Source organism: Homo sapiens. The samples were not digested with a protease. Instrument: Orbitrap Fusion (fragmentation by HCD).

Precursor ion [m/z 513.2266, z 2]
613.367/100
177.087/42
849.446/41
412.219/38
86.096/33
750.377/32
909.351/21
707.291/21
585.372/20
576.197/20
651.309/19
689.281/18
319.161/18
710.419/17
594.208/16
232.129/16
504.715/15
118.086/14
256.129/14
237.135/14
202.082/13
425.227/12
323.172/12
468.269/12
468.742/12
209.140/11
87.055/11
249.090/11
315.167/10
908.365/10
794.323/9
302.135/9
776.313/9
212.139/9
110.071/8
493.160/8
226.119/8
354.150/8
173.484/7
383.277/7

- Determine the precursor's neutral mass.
  A neutral mass of 1024.439 Da follows from (m/z − 1.00728) × 2.

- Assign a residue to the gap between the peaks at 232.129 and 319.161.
  The residue matching the gap of 87.032 is serine (S), residue mass 87.032.

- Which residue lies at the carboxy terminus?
  Valine [V].

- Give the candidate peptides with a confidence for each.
  M[Oxidation]TDETISNV, firm

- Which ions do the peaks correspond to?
  86.10,imm. L/I
87.06,imm. N
118.09,y1
232.13,y2
249.09,b2
302.14,y3-NH3
319.16,y3
493.16,b4
504.72,precursor-NH3(2+)
576.20,b5-H2O
594.21,b5
689.28,b6-H2O
707.29,b6
776.31,b7-H2O
794.32,b7
908.37,b8
Probably mixed in: RLITEPPQA, charge 2, m/z 512.79; its peaks: y3 315.17, b3 383.28, y4 412.22, b5 613.37, b6 710.42